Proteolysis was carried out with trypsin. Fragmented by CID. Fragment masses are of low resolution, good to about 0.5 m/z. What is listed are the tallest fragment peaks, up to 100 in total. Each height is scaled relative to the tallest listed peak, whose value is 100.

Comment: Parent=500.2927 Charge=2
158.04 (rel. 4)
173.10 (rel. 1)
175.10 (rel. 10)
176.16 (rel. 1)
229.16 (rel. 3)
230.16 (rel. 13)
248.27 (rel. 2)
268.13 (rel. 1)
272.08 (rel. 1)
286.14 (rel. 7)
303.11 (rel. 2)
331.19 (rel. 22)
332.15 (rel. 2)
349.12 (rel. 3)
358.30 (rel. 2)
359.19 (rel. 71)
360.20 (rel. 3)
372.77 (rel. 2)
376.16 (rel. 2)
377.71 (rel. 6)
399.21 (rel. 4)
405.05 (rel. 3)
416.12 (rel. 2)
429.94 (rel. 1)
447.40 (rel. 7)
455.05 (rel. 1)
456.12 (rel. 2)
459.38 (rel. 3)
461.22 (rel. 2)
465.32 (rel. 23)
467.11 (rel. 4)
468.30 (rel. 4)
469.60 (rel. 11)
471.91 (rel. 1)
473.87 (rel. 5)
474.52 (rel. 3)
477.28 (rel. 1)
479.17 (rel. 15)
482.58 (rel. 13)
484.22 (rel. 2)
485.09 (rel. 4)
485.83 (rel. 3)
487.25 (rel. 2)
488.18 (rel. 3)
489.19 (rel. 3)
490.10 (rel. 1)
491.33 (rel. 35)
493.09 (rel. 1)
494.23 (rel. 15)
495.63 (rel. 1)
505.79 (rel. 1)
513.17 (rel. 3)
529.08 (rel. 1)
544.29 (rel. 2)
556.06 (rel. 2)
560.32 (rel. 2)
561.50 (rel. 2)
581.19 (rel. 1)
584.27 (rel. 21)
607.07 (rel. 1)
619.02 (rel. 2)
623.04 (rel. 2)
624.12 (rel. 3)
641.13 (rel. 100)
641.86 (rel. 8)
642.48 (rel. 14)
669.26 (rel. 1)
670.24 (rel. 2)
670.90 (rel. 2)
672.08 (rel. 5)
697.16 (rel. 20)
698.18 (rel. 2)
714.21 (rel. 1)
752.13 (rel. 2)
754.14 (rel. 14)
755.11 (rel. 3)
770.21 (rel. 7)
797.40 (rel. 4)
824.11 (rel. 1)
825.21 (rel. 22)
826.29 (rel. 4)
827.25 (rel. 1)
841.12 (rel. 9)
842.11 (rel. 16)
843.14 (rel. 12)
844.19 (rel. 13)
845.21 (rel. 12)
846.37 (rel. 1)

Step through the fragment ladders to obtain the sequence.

The precursor ion (m/z 500.2927, charge 2+) has a neutral mass of 998.571 Da.

The b series goes from the N-terminus, and its starting value is a proton (1.007):
b1 359.19: +358.18 = E with the terminal +229.16
b3 513.17: +153.98 = a gap that may be G + P (this step gives no order)
b4 584.27: +71.10 = A
b5 697.16: +112.89 = L/I
b6 754.14: +56.98 = G
b7 825.21: +71.07 = A
What is left from the last b ion to MH+ less water: 156.36 = R

That gives (tmt)-E(153.98 Da)ALGAR; these steps do not settle the rest. Mass does not tell L from I, so L stands for either.

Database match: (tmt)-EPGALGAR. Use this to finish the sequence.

153.98: PG, 154.074 by calculation
Whole peptide: calculated 998.571 Da, measured 998.571.

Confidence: very high
Labelled peaks: 175.10 -> y1 +R | 641.13 -> y7 | 359.19 -> b1 +(tmt)-E | 513.17 -> b3 +PG | 584.27 -> b4 +A | 697.16 -> b5 +L | 754.14 -> b6 +G | 825.21 -> b7 +A | 158.04 -> y1-NH3 | 624.12 -> y7-NH3 | 331.19 -> a1 | 485.09 -> a3 | 491.33 -> parent-H2O++ | 360.20 -> b1 isotope | 698.18 -> b5 isotope | 755.11 -> b6 isotope | 826.29 -> b7 isotope